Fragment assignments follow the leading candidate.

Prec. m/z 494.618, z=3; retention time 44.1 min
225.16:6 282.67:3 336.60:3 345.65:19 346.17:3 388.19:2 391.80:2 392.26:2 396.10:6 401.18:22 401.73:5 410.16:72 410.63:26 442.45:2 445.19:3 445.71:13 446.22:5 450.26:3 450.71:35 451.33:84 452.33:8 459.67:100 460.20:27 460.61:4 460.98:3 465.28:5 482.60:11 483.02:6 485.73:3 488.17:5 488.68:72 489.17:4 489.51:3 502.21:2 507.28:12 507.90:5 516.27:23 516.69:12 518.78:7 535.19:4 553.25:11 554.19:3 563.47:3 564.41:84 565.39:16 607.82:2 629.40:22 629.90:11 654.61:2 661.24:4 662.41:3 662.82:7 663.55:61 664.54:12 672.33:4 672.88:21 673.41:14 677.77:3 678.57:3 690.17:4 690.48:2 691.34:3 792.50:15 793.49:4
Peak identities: 451.33 (y(1) +K[TMTpro]), 564.41 (y(2) +I), 663.55 (y(3) +V), 792.50 (y(4) +E), 465.28 (y(5)(2+) +H), 629.40 (y(9)(2+)), 672.88 (y(10)(2+) +S), 225.16 (b(2) +HS), 553.25 (b(6)), 690.48 (b(7) +H), 345.65 (b(7)(2+)), 410.16 (b(8)(2+) +E), 459.67 (b(9)(2+) +V), 516.27 (b(10)(2+) +I), 450.71 (b(9)-18(2+)), 507.28 (b(10)-18(2+)), 401.18 (b(8)-18(2+) or y(8)(3+)), 488.68 (precursor-18(3+)), 452.33 (y(1) isotope), 554.19 (b(6) isotope), 664.54 (y(3) isotope), 793.49 (y(4) isotope)
Match: HSGASLHEVIK[TMTpro], probability 99%
Modified residues: a TMTpro tag on K11
Monoisotopic mass: 1480.8323 Da
Measured neutral mass: 1480.832 Da
Residues the ladder does not order: G3-L6

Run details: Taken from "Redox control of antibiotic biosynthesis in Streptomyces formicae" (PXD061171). The biological source of the sample is Streptomyces formicae. Sample conditions: material: whole-cell biomass; medium: SFM agar; time: 5 days growth. Digestion enzyme: trypsin. Spectra from Orbitrap Eclipse, fragmentation method CID. Fragments were measured at unit resolution, so match them within 0.5 m/z.